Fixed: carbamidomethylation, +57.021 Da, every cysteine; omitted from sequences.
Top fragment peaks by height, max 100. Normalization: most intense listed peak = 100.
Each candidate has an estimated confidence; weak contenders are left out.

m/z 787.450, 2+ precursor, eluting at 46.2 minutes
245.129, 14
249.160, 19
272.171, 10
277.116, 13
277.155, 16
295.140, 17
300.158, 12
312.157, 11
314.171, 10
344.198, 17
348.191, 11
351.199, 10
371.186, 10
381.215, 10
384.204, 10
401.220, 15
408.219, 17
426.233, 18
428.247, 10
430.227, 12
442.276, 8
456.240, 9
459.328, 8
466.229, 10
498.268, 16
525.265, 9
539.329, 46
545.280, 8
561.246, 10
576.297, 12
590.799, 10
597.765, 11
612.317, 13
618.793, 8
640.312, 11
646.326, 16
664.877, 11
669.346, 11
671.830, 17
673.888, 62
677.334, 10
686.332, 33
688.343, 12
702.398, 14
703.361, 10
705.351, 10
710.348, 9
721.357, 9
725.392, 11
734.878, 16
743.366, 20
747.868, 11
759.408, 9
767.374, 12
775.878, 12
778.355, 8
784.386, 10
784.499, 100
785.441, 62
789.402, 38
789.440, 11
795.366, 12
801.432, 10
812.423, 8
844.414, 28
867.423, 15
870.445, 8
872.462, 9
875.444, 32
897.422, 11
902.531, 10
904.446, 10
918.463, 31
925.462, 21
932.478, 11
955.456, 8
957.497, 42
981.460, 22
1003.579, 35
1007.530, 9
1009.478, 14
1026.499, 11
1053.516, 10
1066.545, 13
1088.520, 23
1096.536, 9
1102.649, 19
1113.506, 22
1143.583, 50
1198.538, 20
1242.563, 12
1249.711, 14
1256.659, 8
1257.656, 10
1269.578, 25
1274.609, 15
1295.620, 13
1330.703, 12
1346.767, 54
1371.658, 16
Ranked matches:
1. NLPFVTTNIDALKK: 90%
Molecular formula: C72H120N18O21
Matched intensity: 13%
Neutral mass: 1572.885 Da
Annotated peaks: y4 = 459.33, y8 = 902.53, y9 = 1003.58, y10 = 1102.65, y11 = 1249.71, y12 = 1346.77, y12^2 = 673.89, y12-H2O^2 = 664.88

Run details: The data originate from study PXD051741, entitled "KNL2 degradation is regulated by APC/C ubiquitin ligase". Sample: Arabidopsis thaliana. Sample details: extract: IgG bead affinity purification, in-gel tryptic digest. The enzyme used for digestion was trypsin. The mass spectrometer used for acquisition was maXis.